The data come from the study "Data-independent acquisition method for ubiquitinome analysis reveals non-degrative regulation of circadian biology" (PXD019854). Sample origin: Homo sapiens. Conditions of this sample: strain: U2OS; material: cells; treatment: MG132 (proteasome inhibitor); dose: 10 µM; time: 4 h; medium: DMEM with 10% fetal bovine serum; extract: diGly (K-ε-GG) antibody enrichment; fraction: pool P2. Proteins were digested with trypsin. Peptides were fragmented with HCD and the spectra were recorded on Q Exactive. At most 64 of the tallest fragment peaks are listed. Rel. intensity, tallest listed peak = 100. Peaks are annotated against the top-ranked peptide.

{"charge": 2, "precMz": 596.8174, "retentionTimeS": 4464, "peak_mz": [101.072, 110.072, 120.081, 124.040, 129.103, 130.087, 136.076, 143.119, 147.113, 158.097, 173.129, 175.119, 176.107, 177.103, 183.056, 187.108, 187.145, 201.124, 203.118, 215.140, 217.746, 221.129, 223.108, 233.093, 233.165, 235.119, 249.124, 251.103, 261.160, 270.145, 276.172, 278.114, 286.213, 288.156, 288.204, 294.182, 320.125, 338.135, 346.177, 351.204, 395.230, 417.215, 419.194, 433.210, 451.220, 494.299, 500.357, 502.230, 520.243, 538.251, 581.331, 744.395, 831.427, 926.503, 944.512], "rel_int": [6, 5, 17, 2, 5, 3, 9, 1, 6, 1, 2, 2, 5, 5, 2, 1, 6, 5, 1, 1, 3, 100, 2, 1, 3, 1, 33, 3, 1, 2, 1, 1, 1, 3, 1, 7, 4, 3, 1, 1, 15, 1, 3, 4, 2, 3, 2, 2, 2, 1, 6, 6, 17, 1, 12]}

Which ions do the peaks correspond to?
- y(1), 147.113
- y(2), 294.182
- y(3), 395.230
- y(4), 494.299
- y(5), 581.331
- y(6), 744.395
- y(7), 831.427
- y(8), 944.512
- b(2), 249.124
- y(1)-H2O, 129.103
- y(1)-NH3, 130.087
- y(2)-H2O, 276.172
- y(8)-H2O, 926.503
- a(2), 221.129
- int(IS-CO), 173.129
- int(SV), 187.108
- int(IS), 201.124
- int(SY-CO), 223.108
- int(SY-H2O), 233.093
- int(FI-CO), 233.165
- int(SY), 251.103
- int(FI), 261.160
- int(SVT-H2O), 270.145
- int(SVT), 288.156
- int(SYS-H2O), 320.125
- int(SYS), 338.135
- int(ISYS), 451.220
- F immonium, 120.081
- Y immonium, 136.076

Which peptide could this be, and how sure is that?
TFISYSVTFK, 99%

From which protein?
Ferroptosis suppressor protein 1 (AIFM2, Q9BRQ8), residues 65 to 74.

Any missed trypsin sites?
No site was missed.

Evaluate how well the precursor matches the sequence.
The calculated value is m/z 596.8161, and the resulting error is +2.2 ppm.

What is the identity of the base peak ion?
m/z 221.129: a(2), the first 2 residues (TF), charge 1+, minus CO.